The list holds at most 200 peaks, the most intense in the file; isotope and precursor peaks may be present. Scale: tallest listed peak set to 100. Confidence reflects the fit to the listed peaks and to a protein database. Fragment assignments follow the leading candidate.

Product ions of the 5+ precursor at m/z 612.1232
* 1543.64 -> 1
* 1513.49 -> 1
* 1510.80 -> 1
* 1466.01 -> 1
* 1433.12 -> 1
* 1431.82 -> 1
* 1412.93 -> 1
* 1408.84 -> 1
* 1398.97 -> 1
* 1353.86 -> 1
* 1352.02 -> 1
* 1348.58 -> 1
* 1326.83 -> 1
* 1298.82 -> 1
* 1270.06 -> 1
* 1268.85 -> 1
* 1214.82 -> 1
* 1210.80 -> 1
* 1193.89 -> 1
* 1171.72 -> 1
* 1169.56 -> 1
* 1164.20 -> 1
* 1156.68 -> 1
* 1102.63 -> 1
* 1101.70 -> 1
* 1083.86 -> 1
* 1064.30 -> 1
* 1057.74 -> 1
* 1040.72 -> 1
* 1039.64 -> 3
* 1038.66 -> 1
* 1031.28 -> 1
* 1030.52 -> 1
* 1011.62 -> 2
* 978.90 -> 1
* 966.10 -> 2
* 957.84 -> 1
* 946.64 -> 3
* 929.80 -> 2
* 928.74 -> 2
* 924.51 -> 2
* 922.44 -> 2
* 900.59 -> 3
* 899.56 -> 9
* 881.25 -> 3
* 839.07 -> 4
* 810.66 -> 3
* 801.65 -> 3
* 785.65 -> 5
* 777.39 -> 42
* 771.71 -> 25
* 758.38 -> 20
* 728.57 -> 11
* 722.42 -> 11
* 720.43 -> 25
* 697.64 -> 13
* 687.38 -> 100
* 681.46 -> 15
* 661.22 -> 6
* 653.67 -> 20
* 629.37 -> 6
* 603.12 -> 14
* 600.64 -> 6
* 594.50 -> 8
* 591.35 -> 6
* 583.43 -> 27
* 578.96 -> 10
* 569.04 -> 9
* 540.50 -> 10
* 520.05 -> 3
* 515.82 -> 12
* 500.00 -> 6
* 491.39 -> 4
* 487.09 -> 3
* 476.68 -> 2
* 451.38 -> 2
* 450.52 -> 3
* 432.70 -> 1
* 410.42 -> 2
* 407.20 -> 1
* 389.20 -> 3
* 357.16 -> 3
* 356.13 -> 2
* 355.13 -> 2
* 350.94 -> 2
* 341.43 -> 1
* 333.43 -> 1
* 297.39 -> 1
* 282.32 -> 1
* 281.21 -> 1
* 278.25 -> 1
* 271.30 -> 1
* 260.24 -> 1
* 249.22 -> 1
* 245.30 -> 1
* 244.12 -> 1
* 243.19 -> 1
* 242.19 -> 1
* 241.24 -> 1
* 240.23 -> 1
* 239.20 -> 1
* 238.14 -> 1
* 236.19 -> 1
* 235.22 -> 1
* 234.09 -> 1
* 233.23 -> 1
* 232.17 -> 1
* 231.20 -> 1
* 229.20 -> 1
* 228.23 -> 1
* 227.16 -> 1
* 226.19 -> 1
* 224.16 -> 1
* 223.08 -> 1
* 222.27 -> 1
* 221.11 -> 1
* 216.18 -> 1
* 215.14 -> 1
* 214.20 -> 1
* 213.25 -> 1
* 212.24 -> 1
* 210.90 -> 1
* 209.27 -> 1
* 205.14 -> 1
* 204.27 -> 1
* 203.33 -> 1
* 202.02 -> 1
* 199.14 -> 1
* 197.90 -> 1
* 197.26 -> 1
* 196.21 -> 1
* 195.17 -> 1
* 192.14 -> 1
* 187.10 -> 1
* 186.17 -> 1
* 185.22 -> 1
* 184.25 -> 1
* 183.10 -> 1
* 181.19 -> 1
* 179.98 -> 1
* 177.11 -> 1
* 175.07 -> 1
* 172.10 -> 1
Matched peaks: -
Likeliest peptide: no reliable match

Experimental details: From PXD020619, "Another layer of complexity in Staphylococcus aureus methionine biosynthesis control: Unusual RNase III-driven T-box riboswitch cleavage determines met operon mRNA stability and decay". The sample is from Staphylococcus aureus subsp. aureus str. Newman. The sample: strain: Newman; material: cells; medium: chemically defined medium without methionine; treatment: methionine addition after methionine deprivation; dose: 10 mM methionine. The peptides result from digestion with trypsin. Low-resolution MS/MS; allow 0.5 m/z on fragment masses.